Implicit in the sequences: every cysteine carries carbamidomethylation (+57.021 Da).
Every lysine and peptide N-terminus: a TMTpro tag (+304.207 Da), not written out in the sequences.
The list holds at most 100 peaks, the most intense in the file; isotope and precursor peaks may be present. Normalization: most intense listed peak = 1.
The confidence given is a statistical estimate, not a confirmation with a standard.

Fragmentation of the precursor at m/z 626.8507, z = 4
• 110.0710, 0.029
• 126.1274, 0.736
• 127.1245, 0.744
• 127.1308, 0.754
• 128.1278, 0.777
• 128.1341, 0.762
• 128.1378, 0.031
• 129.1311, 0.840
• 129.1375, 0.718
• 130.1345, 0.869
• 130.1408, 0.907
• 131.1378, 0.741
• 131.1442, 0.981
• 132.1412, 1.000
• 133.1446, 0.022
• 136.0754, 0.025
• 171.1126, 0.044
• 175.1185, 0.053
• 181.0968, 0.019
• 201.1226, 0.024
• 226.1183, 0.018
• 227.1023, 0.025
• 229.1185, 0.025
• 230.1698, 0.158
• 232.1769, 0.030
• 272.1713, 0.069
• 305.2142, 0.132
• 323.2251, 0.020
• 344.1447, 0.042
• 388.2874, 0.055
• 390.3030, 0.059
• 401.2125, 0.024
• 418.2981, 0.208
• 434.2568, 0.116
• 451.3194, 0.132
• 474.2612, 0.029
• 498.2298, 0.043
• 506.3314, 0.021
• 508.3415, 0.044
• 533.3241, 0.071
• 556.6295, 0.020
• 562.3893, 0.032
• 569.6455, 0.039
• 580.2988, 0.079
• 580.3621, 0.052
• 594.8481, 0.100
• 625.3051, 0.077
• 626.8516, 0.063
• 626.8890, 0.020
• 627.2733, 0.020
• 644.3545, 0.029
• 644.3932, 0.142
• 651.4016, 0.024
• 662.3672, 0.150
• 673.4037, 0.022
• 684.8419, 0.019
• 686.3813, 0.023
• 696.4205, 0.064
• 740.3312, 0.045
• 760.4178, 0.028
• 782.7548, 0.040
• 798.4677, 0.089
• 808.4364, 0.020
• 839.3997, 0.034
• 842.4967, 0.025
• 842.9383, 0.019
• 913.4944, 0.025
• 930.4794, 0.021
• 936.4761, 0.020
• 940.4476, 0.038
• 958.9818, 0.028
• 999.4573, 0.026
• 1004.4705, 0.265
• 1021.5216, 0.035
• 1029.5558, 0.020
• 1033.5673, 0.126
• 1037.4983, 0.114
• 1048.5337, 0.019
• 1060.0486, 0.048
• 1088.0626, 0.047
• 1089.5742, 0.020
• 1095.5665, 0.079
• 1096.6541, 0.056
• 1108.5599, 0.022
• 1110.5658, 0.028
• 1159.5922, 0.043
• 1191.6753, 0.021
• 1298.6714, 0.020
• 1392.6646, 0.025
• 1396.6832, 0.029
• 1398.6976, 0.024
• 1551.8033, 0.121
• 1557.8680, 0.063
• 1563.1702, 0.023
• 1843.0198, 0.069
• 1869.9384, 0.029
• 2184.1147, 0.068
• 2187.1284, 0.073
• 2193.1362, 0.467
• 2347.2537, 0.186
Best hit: EVEERPDKDFAEK - confident
PTMs: only the fixed ones
Chemical formula: C92[13C]21H181N21[15N]6O35
Mass error: -0.1 ppm
Explained intensity: 75%
Bonds covered: 10 of 12
From protein: Leucine-rich repeat flightless-interacting protein 1 (Lrrfip1, Q3UZ39)
Residues: 51-63
Observed mass: 2503.374 Da
Residues whose order the peaks leave open: E4-R5, P6-D7
Fragment ions: 126.1274 reporter, 127.1245 reporter, 127.1308 reporter, 128.1278 reporter, 128.1341 reporter, 128.1378 reporter, 129.1311 reporter, 129.1375 reporter, 130.1345 reporter, 130.1408 reporter, 131.1378 reporter, 131.1442 reporter, 132.1412 reporter, 133.1446 reporter, 305.2142 cleaved tag, 434.2568 b1, 451.3194 y1, 474.2612 b5++, 498.2298 internal ERPD, 533.3241 b2, 569.6455 b9+++, 580.2988 b7++, 580.3621 y2, 626.8516 parent++++, 644.3545 b3-H2O, 651.4016 y3, 662.3672 b3, 673.4037 y6++, 760.4178 internal PDKD, 798.4677 y4, 913.4944 y5, 930.4794 b5-NH3, 1159.5922 b7, 1557.8680 y8, 1843.0198 y10
Probable second peptide in the scan: IPEPTPTVDSHEPR [z=3] - 175.1185 y1, 272.1713 y2, 401.2125 y3, 625.3051 y5, 644.3932 b3, 740.3312 y6, 839.3997 y7, 842.4967 b5, 940.4476 y8, 1037.4983 y9

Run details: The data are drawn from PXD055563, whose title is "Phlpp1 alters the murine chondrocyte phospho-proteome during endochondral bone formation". Material from Mus musculus was analysed. Recorded for this sample: material: chondrocytes; extract: total protein (unenriched); fraction: 06. Proteins were cut into peptides with trypsin. Acquisition was done on Orbitrap Fusion Lumos.